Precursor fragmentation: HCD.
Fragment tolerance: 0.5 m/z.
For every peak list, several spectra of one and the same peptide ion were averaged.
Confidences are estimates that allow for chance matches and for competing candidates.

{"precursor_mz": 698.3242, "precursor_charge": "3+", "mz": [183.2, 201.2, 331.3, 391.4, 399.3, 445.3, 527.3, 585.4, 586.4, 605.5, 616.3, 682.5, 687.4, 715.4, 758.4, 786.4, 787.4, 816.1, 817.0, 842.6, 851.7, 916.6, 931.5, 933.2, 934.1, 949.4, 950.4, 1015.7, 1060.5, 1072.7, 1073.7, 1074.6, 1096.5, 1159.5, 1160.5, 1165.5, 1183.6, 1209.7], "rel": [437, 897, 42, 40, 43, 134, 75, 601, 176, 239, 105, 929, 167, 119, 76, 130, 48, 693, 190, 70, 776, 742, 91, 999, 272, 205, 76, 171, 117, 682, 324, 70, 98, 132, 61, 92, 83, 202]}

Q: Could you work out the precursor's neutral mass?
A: (m/z − 1.00728) × 3 = 2091.951 Da.

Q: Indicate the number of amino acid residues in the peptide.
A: The peptide is 18 residues long.

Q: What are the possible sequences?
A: EVYAC[Carbamidomethyl]C[Carbamidomethyl]THGVFSPPAIER
ID confidence: very high

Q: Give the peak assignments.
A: 201.2 a2, 399.3 y3-H2O, 445.3 b4-H2O, 585.4 y5, 586.4 y5 iso1, 605.5 y11^2, 682.5 y6, 816.1 y14^2, 842.6 y15-H2O^2, 851.7 y15^2, 916.6 y8, 933.2 y16^2, 1015.7 y9, 1060.5 b9-H2O, 1072.7 y10, 1073.7 y10 iso1, 1159.5 b10-H2O, 1160.5 b10-H2O iso1, 1209.7 y11

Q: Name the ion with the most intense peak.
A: The peak at m/z 933.2 comes from y16^2, that is, the last 16 residues (YACCTHGVFSPPAIER), charge 2+.

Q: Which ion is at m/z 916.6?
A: Peak m/z 916.6 -> y8: the last 8 residues (FSPPAIER), charge 1+.